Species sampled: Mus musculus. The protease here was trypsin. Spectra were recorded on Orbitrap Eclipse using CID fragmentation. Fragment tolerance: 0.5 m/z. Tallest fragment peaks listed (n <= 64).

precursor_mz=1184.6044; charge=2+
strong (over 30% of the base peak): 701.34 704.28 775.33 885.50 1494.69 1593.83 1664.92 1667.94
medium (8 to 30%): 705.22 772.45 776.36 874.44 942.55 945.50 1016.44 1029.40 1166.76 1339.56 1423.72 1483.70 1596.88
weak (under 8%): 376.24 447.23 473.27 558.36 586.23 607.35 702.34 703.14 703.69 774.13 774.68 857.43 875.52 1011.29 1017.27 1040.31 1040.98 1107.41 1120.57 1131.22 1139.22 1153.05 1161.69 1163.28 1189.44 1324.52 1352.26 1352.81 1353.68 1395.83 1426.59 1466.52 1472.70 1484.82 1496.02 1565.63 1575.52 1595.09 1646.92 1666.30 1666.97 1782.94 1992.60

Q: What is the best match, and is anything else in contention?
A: [+229.1629]-ENLDALGSC[+57.0215]YAAVAPC[+57.0215]AK[+229.1629] (99%)

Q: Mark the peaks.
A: 704.28 [y4] | 1664.92 [b14] | 1593.83 [b13] | 775.33 [y5] | 701.34 [b4] | 1667.94 [y14] | 1494.69 [b12] | 885.50 [b6] | 1483.70 [y12] | 1423.72 [b11] | 772.45 [b5] | 945.50 [y7] | 874.44 [y6] | 705.22 [y4 isotope] | 1016.44 [y8] | 942.55 [b7] | 1596.88 [y13] | 776.36 [y5 isotope] | 1029.40 [b8] | 1339.56 [y10] | 1426.59 [y11] | 1484.82 [y12 isotope] | 1782.94 [y15] | 586.23 [b3] | 447.23 [y2] | 376.24 [y1] | 1352.81 [b10] | 1646.92 [b14-H2O] | 473.27 [b2] | 702.34 [b4 isotope] | 607.35 [y3] | 1353.68 [b10 isotope] | 558.36 [a3] | 1017.27 [y8 isotope] | 875.52 [y6 isotope] | 1189.44 [b9]

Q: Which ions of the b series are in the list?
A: b2, b3, b4, b5, b6, b7, b8, b9, b10, b11, b12, b13 and b14.

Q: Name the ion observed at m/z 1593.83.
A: The peak at m/z 1593.83 is assigned to b13, which represents the first 13 residues (ENLDALGSCYAAV), charge 1+.